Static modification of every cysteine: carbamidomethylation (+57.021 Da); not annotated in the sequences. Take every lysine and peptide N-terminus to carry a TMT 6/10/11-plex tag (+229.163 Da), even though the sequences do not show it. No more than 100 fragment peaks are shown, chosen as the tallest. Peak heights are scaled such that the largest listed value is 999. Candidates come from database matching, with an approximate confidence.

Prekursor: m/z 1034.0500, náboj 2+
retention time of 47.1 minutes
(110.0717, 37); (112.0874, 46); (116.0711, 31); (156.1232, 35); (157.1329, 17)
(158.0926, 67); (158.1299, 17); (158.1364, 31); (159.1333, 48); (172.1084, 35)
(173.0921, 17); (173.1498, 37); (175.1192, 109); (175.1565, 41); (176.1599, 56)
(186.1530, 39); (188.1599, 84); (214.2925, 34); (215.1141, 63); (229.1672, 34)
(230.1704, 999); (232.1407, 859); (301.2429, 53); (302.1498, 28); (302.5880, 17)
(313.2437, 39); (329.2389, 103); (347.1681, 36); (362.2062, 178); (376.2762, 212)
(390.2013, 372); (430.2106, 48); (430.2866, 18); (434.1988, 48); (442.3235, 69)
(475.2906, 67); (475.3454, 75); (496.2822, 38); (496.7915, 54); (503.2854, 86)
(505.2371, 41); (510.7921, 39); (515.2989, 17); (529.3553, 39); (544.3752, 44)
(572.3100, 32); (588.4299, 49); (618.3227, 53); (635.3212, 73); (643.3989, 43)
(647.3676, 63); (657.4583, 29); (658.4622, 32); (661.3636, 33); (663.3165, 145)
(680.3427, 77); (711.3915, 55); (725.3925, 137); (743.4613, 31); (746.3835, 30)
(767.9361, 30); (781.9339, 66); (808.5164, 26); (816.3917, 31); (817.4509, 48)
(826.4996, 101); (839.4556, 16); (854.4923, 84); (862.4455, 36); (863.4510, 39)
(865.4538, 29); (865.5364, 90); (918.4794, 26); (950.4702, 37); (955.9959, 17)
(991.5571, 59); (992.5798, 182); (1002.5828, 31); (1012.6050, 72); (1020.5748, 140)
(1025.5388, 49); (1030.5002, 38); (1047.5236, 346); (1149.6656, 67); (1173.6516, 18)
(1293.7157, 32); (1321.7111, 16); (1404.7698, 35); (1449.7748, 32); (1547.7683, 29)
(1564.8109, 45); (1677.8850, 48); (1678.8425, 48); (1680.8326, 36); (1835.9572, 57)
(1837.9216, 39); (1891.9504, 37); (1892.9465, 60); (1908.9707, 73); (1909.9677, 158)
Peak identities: {"175.1192": "y1", "232.1407": "y2", "347.1681": "y3", "434.1988": "y4", "505.2371": "y5", "618.3227": "y6", "746.3835": "y7", "950.4702": "y9", "1047.5236": "y10", "1404.7698": "y11", "1564.8109": "y12", "1677.8850": "y13", "839.4556": "y13++", "390.2013": "b1", "503.2854": "b2", "663.3165": "b3", "1020.5748": "b4", "1321.7111": "b7", "661.3636": "b7++", "1449.7748": "b8", "725.3925": "b8++", "781.9339": "b9++", "817.4509": "b10++", "1835.9572": "b12", "918.4794": "b12++", "158.0926": "y1-NH3", "215.1141": "y2-NH3", "1030.5002": "y10-NH3", "362.2062": "a1", "475.2906": "a2", "635.3212": "a3", "992.5798": "a4", "1293.7157": "a7", "1025.5388": "p-NH3++", "302.1498": "int(PGF)", "430.2106": "int(PGFQ)", "112.0874": "R-NH3 immonium", "230.1704": "cleaved tag"}
Top candidate: CICKPGFQLASDGR
How sure: firm
Could also be: nothing close
PTMs: only the fixed ones | Formula: C83[13C]8H149N23[15N]2O25S2 | Theoretical neutral mass: 2066.0807 Da | Precursor mass error: +2.3 ppm | Matched intensity: 61% | Cleavages seen: 12 of 13 | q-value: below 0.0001 | Protein match: Fibrillin-1 (Fbn1, Q61554) | Location: 598-611

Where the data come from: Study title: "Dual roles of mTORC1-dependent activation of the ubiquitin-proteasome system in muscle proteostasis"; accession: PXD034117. Sample organism: Mus musculus. Recorded for this sample: material: skeletal muscle. Proteins were digested with trypsin. Tandem mass spectra were obtained on Q Exactive HF.